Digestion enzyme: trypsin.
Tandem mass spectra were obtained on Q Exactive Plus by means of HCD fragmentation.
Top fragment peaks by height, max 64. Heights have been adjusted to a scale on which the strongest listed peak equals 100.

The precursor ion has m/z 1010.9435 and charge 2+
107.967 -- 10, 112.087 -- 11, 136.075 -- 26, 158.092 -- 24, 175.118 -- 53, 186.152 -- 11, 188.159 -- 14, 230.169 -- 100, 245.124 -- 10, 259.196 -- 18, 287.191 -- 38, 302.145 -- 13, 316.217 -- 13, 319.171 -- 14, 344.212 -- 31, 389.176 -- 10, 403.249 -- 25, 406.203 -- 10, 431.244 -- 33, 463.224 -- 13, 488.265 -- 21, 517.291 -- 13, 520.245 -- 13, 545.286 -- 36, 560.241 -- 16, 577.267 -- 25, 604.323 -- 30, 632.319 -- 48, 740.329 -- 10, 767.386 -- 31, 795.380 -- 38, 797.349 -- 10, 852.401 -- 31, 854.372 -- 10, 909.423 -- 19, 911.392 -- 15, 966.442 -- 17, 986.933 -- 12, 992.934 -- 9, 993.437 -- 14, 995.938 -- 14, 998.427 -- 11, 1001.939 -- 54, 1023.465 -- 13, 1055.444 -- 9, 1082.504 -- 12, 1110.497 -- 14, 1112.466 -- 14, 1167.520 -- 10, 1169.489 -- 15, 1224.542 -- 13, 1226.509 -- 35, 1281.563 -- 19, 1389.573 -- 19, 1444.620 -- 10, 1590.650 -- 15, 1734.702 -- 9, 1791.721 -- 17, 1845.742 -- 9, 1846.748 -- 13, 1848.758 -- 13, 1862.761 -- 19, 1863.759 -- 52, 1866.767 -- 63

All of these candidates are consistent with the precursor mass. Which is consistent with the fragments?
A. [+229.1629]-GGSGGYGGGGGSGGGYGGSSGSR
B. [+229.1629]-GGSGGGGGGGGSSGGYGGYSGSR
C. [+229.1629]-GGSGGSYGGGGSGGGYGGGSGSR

Option C: [+229.1629]-GGSGGSYGGGGSGGGYGGGSGSR. b and y ion matches: 11 for A, 11 for B and 34 for C.

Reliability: 99%
Labelled peaks: imm(R-NH3) 112.09 | imm(Y) 136.08 | y1-NH3 158.09 | y1 175.12 | cleaved tag 230.17 | y2-NH3 245.12 | a1 259.20 | b1 287.19 | y3-NH3 302.15 | a2 316.22 | y3 319.17 | b2 344.21 | y4-NH3 389.18 | a3 403.25 | y4 406.20 | b3 431.24 | y5 463.22 | b4 488.27 | a5 517.29 | y6 520.25 | b5 545.29 | y7-NH3 560.24 | y7 577.27 | a6 604.32 | b6 632.32 | y8 740.33 | a7 767.39 | b7 795.38 | y9 797.35 | b8 852.40 | y10 854.37 | b9 909.42 | y11 911.39 | b10 966.44 | y12 998.43 | precursor-H2O++ 1001.94 | b11 1023.47 | y13 1055.44 | a12 1082.50 | b12 1110.50 | y14 1112.47 | b13 1167.52 | y15 1169.49 | b14 1224.54 | y16 1226.51 | b15 1281.56 | y17 1389.57 | b16 1444.62 | y20 1590.65 | y22 1734.70